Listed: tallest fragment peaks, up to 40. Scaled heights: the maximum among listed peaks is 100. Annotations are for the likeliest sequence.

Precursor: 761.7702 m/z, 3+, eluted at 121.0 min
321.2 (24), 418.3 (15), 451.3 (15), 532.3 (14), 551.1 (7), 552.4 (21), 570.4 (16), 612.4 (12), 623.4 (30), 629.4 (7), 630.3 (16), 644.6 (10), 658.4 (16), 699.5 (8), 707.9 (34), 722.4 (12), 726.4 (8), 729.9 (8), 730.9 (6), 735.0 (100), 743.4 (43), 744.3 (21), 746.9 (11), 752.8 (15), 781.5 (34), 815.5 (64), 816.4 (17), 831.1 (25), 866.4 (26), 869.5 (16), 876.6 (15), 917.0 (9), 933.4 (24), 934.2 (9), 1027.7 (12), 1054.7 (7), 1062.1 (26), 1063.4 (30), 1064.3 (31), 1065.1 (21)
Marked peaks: none
First choice: not identified
Neutral mass: 2282.289 Da

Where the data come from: Sample organism: Homo sapiens. The sample: strain: HEK293; material: streptavidin pulldown of cell lysate; extract: biotinylated proteins (BASU proximity labelling, streptavidin enrichment); mixed conditions: ZIKV sfRNA-BoxB or control RNA motif, Zika virus or mock infection. The proteins underwent trypsin digestion. MS2 spectra: CID, acquired on Q Exactive HF. Expect fragment mass errors of up to 0.5 m/z.